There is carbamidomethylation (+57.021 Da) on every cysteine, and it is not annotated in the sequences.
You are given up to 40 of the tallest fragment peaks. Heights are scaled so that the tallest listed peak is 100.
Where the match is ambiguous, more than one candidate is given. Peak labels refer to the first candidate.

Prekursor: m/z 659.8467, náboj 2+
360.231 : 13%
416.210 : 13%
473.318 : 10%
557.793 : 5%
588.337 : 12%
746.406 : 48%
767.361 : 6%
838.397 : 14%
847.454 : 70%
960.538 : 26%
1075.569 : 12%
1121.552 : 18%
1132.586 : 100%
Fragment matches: 588.337 = y5, 746.406 = y7 +SA, 847.454 = y8 +T, 960.538 = y9 +L, 1075.569 = y10 +D, 1132.586 = y11 +G, 557.793 = y11-18^2
Candidates, best first:
1. SVGDLTSADLK(fo)GK (confidence 0.80)
2. SVGDLTSADLKGK(fo) (confidence 0.05)
Protein's organism: Arabidopsis thaliana; Neutral mass: 1317.679 Da

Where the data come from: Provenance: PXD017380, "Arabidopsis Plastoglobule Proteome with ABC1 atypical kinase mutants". In terms of species, the sample is from Arabidopsis thaliana. Protein cleavage by trypsin. Data acquired on Q Exactive.